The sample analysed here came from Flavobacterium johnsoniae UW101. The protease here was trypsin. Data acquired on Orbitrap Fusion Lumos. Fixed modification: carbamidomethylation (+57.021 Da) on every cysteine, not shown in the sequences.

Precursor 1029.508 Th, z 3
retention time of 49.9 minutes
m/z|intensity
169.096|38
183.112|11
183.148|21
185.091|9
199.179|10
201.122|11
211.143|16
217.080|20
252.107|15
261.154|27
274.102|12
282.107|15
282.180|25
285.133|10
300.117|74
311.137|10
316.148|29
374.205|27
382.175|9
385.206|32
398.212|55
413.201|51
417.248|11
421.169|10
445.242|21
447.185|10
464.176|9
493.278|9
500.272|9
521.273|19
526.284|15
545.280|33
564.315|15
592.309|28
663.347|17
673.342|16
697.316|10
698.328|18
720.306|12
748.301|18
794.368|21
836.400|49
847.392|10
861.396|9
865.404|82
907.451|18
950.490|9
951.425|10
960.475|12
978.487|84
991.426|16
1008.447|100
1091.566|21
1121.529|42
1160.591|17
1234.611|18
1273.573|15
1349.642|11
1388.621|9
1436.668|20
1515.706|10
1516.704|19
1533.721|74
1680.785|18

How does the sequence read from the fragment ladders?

Neutral mass 3085.502 Da (precursor m/z 1029.508, 3+).

y ladder from the C-terminus, baseline water + proton = 19.018:
y2 261.154: +242.136 = possibly E + L/I, or K + N
y3 398.212: +137.058 = H
y4 545.280: +147.068 = F
y5 673.342: +128.062 = Q
y6 836.400: +163.058 = Y
y7 951.425: +115.025 = D
y8 1008.447: +57.022 = G
y9 1121.529: +113.082 = L/I
y10 1234.611: +113.082 = L/I
y11 1349.642: +115.031 = D
y12 1436.668: +87.026 = S
y13 1533.721: +97.053 = P
y14 1680.785: +147.064 = F
Step from the last y ion to MH+: 1405.72 = a gap (residues unknown)

b ions, from the N-terminus, starting at a proton (1.007):
b2 169.096: +168.089 = possibly A + P
b3 282.180: +113.084 = L/I
b4 445.242: +163.062 = Y
b5 592.309: +147.067 = F
b6 663.347: +71.038 = A
b8 865.404: +202.057 = possibly D + S
b9 978.487: +113.083 = L/I
b10 1091.566: +113.079 = L/I

From b 1091.566, y 1680.785 and the neutral mass: 315.17 = a gap (residues unknown)

These steps get as far as <168.089>LYFA<202.057>LL<315.17>FPSDLLGDYQFH<242.136>, leaving the gaps open. Mass does not tell L from I, so L stands for either.

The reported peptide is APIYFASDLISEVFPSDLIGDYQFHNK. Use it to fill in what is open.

- AP: calculated 168.090, observed 168.089
- SD: calculated 202.059, observed 202.057
- SEV: calculated 315.143, observed 315.17
- NK: calculated 242.138, observed 242.136
The whole peptide comes to 3085.507 Da, against 3085.502 measured.

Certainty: 98%
Identified fragments: b2 169.10 | IS-H2O internal 183.11 | PI-CO internal 183.15 | PS internal 185.09 | IS internal 201.12 | PI internal 211.14 | SE internal 217.08 | HN internal 252.11 | y2 261.15 | ASD internal 274.10 | PSD-H2O internal 282.11 | b3 282.18 | FH internal 285.13 | PSD internal 300.12 | YF internal 311.14 | SDL internal 316.15 | PIY internal 374.21 | YFA internal 382.18 | y3 398.21 | PSDL internal 413.20 | a4 417.25 | FASD internal 421.17 | b4 445.24 | FPSD internal 447.19 | GDYQ internal 464.18 | PIYF internal 521.27 | PSDLI internal 526.28 | y4 545.28 | a5 564.32 | b5 592.31 | b6 663.35 | y5 673.34 | y6 836.40 | b8-H2O 847.39 | b8 865.40 | a9 950.49 | y7 951.43 | b9-H2O 960.48 | b9 978.49 | y8-NH3 991.43 | y8 1008.45 | b10 1091.57 | y9 1121.53 | b11-H2O 1160.59 | y10 1234.61 | y11 1349.64 | y12 1436.67 | y13-H2O 1515.71 | y13-NH3 1516.70 | y13 1533.72 | y14 1680.79